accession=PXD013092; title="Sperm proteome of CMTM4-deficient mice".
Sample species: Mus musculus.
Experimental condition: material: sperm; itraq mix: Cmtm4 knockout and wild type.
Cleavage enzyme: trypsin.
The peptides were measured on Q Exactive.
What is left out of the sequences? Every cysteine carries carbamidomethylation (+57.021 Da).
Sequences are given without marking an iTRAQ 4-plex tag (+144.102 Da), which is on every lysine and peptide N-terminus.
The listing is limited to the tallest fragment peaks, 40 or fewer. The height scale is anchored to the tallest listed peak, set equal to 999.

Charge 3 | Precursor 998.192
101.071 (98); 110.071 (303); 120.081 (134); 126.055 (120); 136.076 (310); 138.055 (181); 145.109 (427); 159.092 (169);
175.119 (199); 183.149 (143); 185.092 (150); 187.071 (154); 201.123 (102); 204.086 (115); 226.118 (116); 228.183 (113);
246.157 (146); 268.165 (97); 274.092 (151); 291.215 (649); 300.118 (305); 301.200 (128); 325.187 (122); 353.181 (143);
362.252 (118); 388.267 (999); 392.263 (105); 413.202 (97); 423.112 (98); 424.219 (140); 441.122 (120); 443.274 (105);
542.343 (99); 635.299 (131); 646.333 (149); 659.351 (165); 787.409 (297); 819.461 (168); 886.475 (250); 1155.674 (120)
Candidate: GLQVVEHACSVTSLMLGETM(ox)PSITK [doubtful, 35%] / GLQVVEHACSVTSLM(ox)LGETMPSITK [doubtful, 25%] / QTVADQVLVGSYCVFSNQGGLVHPK at M+1 [doubtful, 15%] / other [doubtful, 25%]
Observed mass: 2991.554 Da
Annotated peaks (first sequence): 101.071 [imm Q], 110.071 [imm H], 145.109 [cleaved tag], 291.215 [y1], 392.263 [y2], 443.274 [b3], 542.343 [b4]